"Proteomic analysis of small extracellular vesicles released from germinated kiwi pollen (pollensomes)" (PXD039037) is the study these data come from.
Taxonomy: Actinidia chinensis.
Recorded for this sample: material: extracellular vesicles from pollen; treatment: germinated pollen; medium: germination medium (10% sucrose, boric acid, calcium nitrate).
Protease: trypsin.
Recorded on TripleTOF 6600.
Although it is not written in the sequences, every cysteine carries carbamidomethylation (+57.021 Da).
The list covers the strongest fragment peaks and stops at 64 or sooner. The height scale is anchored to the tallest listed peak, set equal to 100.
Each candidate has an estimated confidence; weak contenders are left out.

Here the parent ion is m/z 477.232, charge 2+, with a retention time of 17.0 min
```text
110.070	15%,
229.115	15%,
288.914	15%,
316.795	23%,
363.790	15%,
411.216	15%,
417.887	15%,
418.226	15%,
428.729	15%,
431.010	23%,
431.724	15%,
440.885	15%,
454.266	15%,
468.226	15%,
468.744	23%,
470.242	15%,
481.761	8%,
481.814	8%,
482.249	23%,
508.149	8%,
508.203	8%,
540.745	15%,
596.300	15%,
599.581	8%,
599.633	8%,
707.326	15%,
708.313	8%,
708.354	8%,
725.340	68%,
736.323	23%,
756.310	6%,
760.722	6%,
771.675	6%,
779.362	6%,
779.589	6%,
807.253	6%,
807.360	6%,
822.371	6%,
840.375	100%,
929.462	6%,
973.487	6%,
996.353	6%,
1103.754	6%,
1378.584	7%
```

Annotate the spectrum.
b(2) (229.115) | y(3) (411.216) | p-H2O++ (468.226) | y(4) (482.249) | y(5) (596.300) | y(6)-H2O (707.326) | y(6)-NH3 (708.313) | y(6) (725.340) | b(7) (807.360) | y(7)-H2O (822.371) | y(7) (840.375)

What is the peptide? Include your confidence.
{"LDENAYTK": 0.99}